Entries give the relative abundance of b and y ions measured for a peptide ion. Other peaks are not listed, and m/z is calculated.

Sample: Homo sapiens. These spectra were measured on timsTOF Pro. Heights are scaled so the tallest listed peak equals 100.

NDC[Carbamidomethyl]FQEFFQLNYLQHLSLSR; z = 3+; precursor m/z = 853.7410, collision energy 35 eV
794.2774 ... 100 [b6]
1092.9940 ... 71 [b17++]
883.4728 ... 67 [y14++]
1085.5576 ... 45 [y17++]
953.5527 ... 34 [y8]
1116.6160 ... 30 [y9]
615.8331 ... 20 [y10++]

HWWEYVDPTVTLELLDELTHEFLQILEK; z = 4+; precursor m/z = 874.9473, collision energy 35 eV
921.0064 ... 100 [y15++]
1214.5265 ... 89 [b9]
985.5277 ... 85 [y16++]
510.2248 ... 77 [b3]
1092.5935 ... 69 [y18++]
324.1455 ... 67 [b2]
639.2674 ... 66 [b4]
901.3992 ... 65 [b6]
1142.1278 ... 62 [y19++]
743.4662 ... 57 [y6]
1019.5771 ... 55 [y8]
607.7669 ... 45 [b9++]
1016.4261 ... 42 [b7]
802.3307 ... 31 [b5]
864.4644 ... 30 [y14++]

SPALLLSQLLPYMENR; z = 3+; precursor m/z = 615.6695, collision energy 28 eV
256.1292 ... 100 [b3]
405.1842 ... 94 [y6++]
549.2449 ... 81 [y4]
809.3610 ... 71 [y6]
682.4134 ... 53 [b7]
712.3083 ... 51 [y5]
595.3813 ... 50 [b6]
482.2973 ... 49 [b5]
922.4451 ... 48 [y7]
810.4720 ... 42 [b8]
1036.6401 ... 36 [b10]
923.5560 ... 35 [b9]

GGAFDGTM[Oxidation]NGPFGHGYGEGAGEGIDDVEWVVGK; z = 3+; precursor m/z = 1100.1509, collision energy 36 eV
588.3504 ... 100 [y5]
1184.4822 ... 98 [b25++]
1530.7434 ... 92 [y15]
1046.5153 ... 88 [y9]
1216.5613 ... 86 [y24++]
867.3301 ... 84 [b9]
448.1827 ... 77 [b5]
1041.9160 ... 73 [b22++]
1397.6243 ... 73 [y27++]
402.2711 ... 57 [y4]
1216.6208 ... 40 [y11]
816.4614 ... 10 [y7]

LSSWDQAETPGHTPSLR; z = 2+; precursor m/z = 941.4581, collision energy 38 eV
965.5163 ... 100 [y9]
767.4159 ... 77 [y7]
573.3355 ... 74 [y5]
917.4000 ... 66 [b8]
472.2878 ... 62 [y4]
474.2347 ... 50 [b4]
1018.4476 ... 44 [b9]
864.4686 ... 36 [y8]
1094.5590 ... 33 [y10]

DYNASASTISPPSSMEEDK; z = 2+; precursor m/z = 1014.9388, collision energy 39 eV
1010.4425 ... 100 [b10]
279.0975 ... 98 [b2]
1019.4350 ... 71 [y9]
1106.4670 ... 62 [y10]
1219.5511 ... 50 [y11]
922.3823 ... 24 [y8]

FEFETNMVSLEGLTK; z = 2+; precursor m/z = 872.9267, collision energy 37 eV
424.1867 ... 100 [b3]
846.4931 ... 83 [y8]
660.3926 ... 73 [y6]
747.4247 ... 70 [y7]
277.1183 ... 68 [b2]
768.3199 ... 38 [b6]
1091.5765 ... 29 [y10]
553.2293 ... 28 [b4]
977.5336 ... 18 [y9]

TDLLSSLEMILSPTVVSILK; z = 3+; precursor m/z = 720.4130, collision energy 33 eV
217.0819 ... 100 [b2]
428.7787 ... 82 [y8++]
943.5823 ... 78 [y9]
759.4975 ... 77 [y7]
650.8990 ... 75 [y12++]
730.3981 ... 74 [b7]
472.2948 ... 66 [y9++]
990.4812 ... 66 [b9]
443.2500 ... 60 [b4]
373.2809 ... 58 [y3]
559.3813 ... 56 [y5]
330.1660 ... 53 [b3]
856.5502 ... 50 [y8]
1056.6664 ... 50 [y10]
1300.7909 ... 46 [y12]
460.3130 ... 37 [y4]
1103.5653 ... 36 [b10]
658.4498 ... 20 [y6]
859.4407 ... 15 [b8]

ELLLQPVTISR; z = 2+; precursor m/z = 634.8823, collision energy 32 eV
243.1339 ... 100 [b2]
356.2180 ... 96 [b3]
800.4625 ... 78 [y7]
672.4039 ... 74 [y6]
597.3607 ... 40 [b5]
1026.6306 ... 35 [y9]
476.2827 ... 34 [y4]
469.3021 ... 19 [b4]
575.3511 ... 19 [y5]
262.1510 ... 14 [y2]
375.2350 ... 13 [y3]
913.5466 ... 13 [y8]
894.5295 ... 10 [b8]
1139.7147 ... 9 [y10]

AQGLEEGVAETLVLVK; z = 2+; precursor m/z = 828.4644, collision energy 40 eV
359.2653 ... 100 [y3]
257.1244 ... 83 [b3]
872.5452 ... 80 [y8]
370.2085 ... 74 [b4]
499.2511 ... 67 [b5]
784.3835 ... 65 [b8]
246.1812 ... 61 [y2]
1286.7202 ... 51 [y12]
458.3337 ... 48 [y4]
571.4178 ... 48 [y5]
628.2937 ... 48 [b6]
1028.6350 ... 47 [y10]
685.3151 ... 39 [b7]
1157.6776 ... 33 [y11]
672.4655 ... 32 [y6]
971.6136 ... 22 [y9]
801.5081 ... 13 [y7]
855.4207 ... 6 [b9]

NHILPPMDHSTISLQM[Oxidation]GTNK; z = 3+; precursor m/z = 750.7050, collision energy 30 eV
252.1091 ... 100 [b2]
943.4609 ... 100 [y17++]
944.9559 ... 100 [b17++]
478.2773 ... 90 [b4]
1108.5667 ... 69 [y10]
571.7742 ... 67 [b10++]
365.1932 ... 65 [b3]
886.9189 ... 58 [y16++]
622.2980 ... 56 [b11++]
575.3300 ... 46 [b5]
894.4349 ... 45 [y8]
918.4502 ... 38 [b8]
1195.5988 ... 35 [y11]
1000.0030 ... 34 [y18++]

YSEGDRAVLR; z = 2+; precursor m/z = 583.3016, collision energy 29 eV
614.4097 ... 100 [y5]
552.1936 ... 88 [b5]
251.1026 ... 83 [b2]
729.4366 ... 65 [y6]
915.5007 ... 59 [y8]
1002.5327 ... 20 [y9]

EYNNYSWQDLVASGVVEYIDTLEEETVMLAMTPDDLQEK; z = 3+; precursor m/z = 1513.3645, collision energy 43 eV
989.9528 ... 100 [y17++]
1147.5299 ... 90 [y10]
1260.6140 ... 82 [y11]
1313.5433 ... 75 [b10]
844.4047 ... 65 [y7]
945.4524 ... 65 [y8]
1076.4928 ... 47 [y9]

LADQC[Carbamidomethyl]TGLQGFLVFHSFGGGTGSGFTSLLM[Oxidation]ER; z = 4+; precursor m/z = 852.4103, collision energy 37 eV
564.2810 ... 100 [y4]
451.1969 ... 88 [y3]
887.9327 ... 71 [b16++]
746.3138 ... 57 [b7]
865.4448 ... 56 [y7]
588.2446 ... 48 [b5]
1198.0604 ... 47 [b24++]
987.4564 ... 46 [b9]
764.3971 ... 44 [y6]
860.4040 ... 43 [y17++]
304.1616 ... 43 [y2]
1213.5881 ... 36 [y11]
859.3978 ... 33 [b8]
433.2260 ... 32 [y7++]
686.3323 ... 30 [y13++]
428.2140 ... 30 [b4]
1097.5229 ... 28 [b21++]
382.7022 ... 27 [y6++]
689.2923 ... 25 [b6]
677.3651 ... 23 [y5]
1274.6180 ... 23 [y24++]
1012.5132 ... 22 [y8]
1044.4779 ... 19 [b10]
1018.4883 ... 11 [b19++]
1126.0337 ... 11 [b22++]
1069.5347 ... 11 [y9]
1156.5667 ... 6 [y10]
1108.5438 ... 5 [y21++]